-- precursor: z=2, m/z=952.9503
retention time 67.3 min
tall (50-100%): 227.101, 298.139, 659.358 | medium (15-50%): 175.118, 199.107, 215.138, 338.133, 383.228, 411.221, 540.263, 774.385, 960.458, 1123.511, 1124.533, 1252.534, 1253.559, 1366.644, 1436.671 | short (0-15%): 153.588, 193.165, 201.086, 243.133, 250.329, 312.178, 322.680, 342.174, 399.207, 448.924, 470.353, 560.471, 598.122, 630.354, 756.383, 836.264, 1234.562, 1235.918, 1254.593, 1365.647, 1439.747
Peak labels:
- y_1 +R, 175.118
- y_2 +H, 312.178
- y_3 +S, 399.207
- y_5 +FI, 659.358
- y_6 +N[+0.9840], 774.385
- y_8 +GE, 960.458
- y_9 +Y, 1123.511
- y_11 +IE, 1365.647
- y_12 +A, 1436.671
- b_2 +IE, 243.133
- b_5 +PEA, 540.263
- a_2, 215.138
- internal EP-CO, 199.107
- internal EA, 201.086
- internal EP, 227.101
- internal PEA, 298.139
- internal PEAI, 411.221
- y_11 isotope, 1366.644
First choice: IEPEAIEYGEN[+0.9840]FISHR
Match probability: 99%
Modifications: deamidation on N11
Calculated monoisotopic mass: 1903.8952 Da
Mass error: -4.8 ppm
Share of listed intensity explained: 68%
Backbone bonds with an ion: 10 of 15
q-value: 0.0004

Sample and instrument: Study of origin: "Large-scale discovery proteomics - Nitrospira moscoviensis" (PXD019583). Organism: Nitrospira moscoviensis. Experimental condition: run type: fraction series; strain: M-1; genome: NZ_CP011801.1; material: cells; medium: NOB mineral salts medium with nitrite; setting: membrane bioreactor, steady state; extract: soluble protein fraction, high pH reversed-phase fractionated; fraction: high pH fraction 3. Proteins were digested with trypsin. These spectra were measured on Q Exactive.